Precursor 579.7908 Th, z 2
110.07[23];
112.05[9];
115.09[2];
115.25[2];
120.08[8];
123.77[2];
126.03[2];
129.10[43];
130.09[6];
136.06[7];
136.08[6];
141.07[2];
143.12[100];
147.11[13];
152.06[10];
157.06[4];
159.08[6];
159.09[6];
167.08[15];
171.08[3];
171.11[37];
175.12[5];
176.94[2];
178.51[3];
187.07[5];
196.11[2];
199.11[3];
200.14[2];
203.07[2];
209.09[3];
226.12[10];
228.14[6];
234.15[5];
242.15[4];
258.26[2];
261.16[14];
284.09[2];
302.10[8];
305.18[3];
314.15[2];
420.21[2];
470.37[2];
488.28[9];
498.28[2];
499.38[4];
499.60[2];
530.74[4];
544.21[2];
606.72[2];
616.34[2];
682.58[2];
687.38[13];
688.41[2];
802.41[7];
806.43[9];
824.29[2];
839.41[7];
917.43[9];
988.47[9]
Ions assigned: 147.11 -> y1; 261.16 -> y2; 488.28 -> y4; 616.34 -> y5; 687.38 -> y6; 802.41 -> y7; 917.43 -> y8; 988.47 -> y9; 171.11 -> b2; 242.15 -> b3; 129.10 -> y1-H2O; 130.09 -> y1-NH3; 143.12 -> a2; 159.08 -> internal-AD-CO; 187.07 -> internal-AD; 200.14 -> internal-NL-CO; 228.14 -> internal-NL; 302.10 -> internal-ADD; 314.15 -> internal-AQN
Putative peptide: GLADDAQNLNK, probability 0.99
Mass error: -0.5 ppm
Bonds covered: 8 of 10
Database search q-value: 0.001
Species: Exaiptasia diaphana
Order not shown by the fragments: G1-L2, N8-L9

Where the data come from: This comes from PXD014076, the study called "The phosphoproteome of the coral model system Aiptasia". The specimen is from Exaiptasia diaphana. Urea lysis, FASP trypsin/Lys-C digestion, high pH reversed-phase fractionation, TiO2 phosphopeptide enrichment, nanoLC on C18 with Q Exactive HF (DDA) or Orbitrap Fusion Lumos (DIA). Experimental condition: material: whole anemones; extract: TiO2 phosphopeptide enrichment after high pH fractionation. Protease used: trypsin. Charge deconvolution was applied to those fragments whose charge was readable.